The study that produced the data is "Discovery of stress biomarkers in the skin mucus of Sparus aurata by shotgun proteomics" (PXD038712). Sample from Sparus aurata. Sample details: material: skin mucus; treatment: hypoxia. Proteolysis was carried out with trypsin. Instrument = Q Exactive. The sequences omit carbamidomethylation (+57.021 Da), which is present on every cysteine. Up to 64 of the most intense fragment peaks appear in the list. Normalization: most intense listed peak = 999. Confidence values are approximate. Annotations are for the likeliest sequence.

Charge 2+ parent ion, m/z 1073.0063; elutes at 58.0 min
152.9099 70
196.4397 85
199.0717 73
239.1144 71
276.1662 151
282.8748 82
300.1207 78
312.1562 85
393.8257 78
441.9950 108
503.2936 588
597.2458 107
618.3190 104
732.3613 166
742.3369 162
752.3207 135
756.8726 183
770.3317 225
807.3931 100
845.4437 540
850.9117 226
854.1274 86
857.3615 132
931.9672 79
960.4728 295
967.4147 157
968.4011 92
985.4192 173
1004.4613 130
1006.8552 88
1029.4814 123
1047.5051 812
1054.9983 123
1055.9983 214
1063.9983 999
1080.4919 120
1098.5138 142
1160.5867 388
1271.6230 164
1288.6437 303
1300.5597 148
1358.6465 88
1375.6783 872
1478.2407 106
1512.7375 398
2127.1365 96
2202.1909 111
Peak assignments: 1063.9983 -> prec-H2O 2+, 1375.6783 -> y12, 1047.5051 -> y9, 503.2936 -> y4, 845.4437 -> y7, 1512.7375 -> y13, 1160.5867 -> y10, 1288.6437 -> y11, 960.4728 -> y8, 850.9117 -> y15 2+, 770.3317 -> b7, 756.8726 -> y13 2+, 985.4192 -> b9, 732.3613 -> y6, 1271.6230 -> y11-NH3, 742.3369 -> a7, 967.4147 -> b9-H2O, 276.1662 -> y2, 1300.5597 -> b12, 1098.5138 -> b10, 752.3207 -> b7-H2O, 857.3615 -> b8, 1080.4919 -> b10-H2O, 618.3190 -> y5, 807.3931 -> y14 2+, 968.4011 -> b9-NH3, 1358.6465 -> y12-NH3, 312.1562 -> b3-H2O, 199.0717 -> b2-H2O, 239.1144 -> internal TH
Leading candidate: ESLDSTHSQLSDLNDQVTR [confident]
Mods: none; Formula: C86H141N27O37; Precursor mass error: -0.1 ppm; Matched intensity: 82%; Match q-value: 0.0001; Protein: Desmoplakin b (LOC115591463, A0A671W225); Position in protein: 1190-1208; Species: Sparus aurata; Order not shown by the fragments: E1-D4, Q16-V17, T18-R19